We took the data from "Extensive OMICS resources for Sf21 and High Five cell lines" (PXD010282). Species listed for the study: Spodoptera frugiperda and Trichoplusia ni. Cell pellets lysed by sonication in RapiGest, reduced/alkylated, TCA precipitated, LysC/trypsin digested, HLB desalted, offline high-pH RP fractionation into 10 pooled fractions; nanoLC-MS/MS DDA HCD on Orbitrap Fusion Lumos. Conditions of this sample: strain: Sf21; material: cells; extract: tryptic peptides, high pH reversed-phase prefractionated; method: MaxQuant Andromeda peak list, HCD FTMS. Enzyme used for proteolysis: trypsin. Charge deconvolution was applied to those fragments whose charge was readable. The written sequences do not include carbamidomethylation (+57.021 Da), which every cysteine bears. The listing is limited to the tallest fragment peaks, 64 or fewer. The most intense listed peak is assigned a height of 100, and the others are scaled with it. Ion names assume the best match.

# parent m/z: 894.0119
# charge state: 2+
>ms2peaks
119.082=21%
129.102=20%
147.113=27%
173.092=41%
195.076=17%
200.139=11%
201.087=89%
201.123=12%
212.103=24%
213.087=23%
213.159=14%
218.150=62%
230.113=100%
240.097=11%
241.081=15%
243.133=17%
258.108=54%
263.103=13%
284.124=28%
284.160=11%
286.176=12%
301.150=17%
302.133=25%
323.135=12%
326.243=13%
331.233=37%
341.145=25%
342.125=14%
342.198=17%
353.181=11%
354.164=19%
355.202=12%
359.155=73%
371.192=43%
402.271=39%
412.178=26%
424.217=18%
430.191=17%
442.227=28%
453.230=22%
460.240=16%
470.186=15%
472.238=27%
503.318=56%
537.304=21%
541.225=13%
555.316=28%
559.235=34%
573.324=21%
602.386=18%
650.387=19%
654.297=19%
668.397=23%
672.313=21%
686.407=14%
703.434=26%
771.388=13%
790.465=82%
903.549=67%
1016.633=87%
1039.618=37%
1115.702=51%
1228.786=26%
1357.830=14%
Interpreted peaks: y1 +K (147.113) | y2 +A (218.150) | y3 +I (331.233) | y4 +A (402.271) | y5 +T (503.318) | y6 +V (602.386) | y7 +T (703.434) | y8 +S (790.465) | y9 +L (903.549) | y10 +L (1016.633) | y11 +V (1115.702) | y12 +L (1228.786) | y13 +E (1357.830) | b2 +AE (201.087) | b3 +T (302.133) | b4 +Q (430.191) | b5 +E (559.235) | b6 +L (672.313) | b7 +V (771.388) | y1-H2O (129.102) | y2-H2O (200.139) | y2-NH3 (201.123) | y7-NH3 (686.407) | b3-H2O (284.124) | b4-H2O (412.178) | b5-H2O (541.225) | a2 (173.092) | TQ-H2O internal (212.103) | LV internal (213.159) | TQ internal (230.113) | QE-H2O internal (240.097) | EL internal (243.133) | QE internal (258.108) | TAI internal (286.176) | LVL internal (326.243) | ETQ-H2O internal (341.145) | QEL-H2O internal (353.181) | ETQ internal (359.155) | QEL internal (371.192) | TQEL internal (472.238)
Rank 1: AETQELVLLSTVTAIAK (near certain)
Mods: none; Monoisotopic mass: 1786.0088 Da; Error: +0.3 ppm; Explained intensity: 75%; Bonds covered: 15 of 16; Observed mass: 1786.009 Da; Order taken from the database: A1-E2